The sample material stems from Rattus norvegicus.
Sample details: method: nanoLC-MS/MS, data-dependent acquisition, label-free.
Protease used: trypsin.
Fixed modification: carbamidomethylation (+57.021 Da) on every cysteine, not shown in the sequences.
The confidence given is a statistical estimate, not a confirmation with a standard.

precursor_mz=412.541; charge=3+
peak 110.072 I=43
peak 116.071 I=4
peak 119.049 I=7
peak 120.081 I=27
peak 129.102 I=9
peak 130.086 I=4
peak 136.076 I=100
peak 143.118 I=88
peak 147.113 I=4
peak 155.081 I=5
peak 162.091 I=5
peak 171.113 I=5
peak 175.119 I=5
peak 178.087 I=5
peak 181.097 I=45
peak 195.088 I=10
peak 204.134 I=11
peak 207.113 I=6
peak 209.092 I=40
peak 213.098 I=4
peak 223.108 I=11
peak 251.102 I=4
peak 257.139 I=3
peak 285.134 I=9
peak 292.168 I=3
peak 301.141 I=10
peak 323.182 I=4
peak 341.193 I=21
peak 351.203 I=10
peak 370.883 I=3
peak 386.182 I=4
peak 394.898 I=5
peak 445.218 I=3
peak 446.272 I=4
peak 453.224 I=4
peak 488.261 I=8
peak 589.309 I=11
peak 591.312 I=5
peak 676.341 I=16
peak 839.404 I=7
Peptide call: EPGIYSTFHGK
Certainty: near certain
Mods: none | Share of listed intensity explained: 78% | Bond coverage: 7 of 10 | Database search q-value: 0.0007 | Protein match: Lipocalin 13 (Obp2a, A6JTA2) | Species: Rattus norvegicus | Residues the ladder does not order: E1-I4
Ion assignments:
peak 110.072 I=43 [imm H]
peak 116.071 I=4 [unknown]
peak 119.049 I=7 [unknown]
peak 120.081 I=27 [imm F]
peak 129.102 I=9 [y1-H2O]
peak 130.086 I=4 [y1-NH3]
peak 136.076 I=100 [imm Y]
peak 143.118 I=88 [internal GI-CO]
peak 147.113 I=4 [y1]
peak 155.081 I=5 [internal PG]
peak 162.091 I=5 [unknown]
peak 171.113 I=5 [internal GI]
peak 175.119 I=5 [unknown]
peak 178.087 I=5 [unknown]
peak 181.097 I=45 [unknown]
peak 195.088 I=10 [internal HG]
peak 204.134 I=11 [y2]
peak 207.113 I=6 [unknown]
peak 209.092 I=40 [b2-H2O]
peak 213.098 I=4 [unknown]
peak 223.108 I=11 [internal YS-CO]
peak 251.102 I=4 [internal YS]
peak 257.139 I=3 [internal FH-CO]
peak 285.134 I=9 [internal FH]
peak 292.168 I=3 [unknown]
peak 301.141 I=10 [unknown]
peak 323.182 I=4 [y3-H2O]
peak 341.193 I=21 [y3]
peak 351.203 I=10 [unknown]
peak 370.883 I=3 [unknown]
peak 386.182 I=4 [internal TFH]
peak 394.898 I=5 [unknown]
peak 445.218 I=3 [unknown]
peak 446.272 I=4 [unknown]
peak 453.224 I=4 [unknown]
peak 488.261 I=8 [y4]
peak 589.309 I=11 [y5]
peak 591.312 I=5 [unknown]
peak 676.341 I=16 [y6]
peak 839.404 I=7 [y7]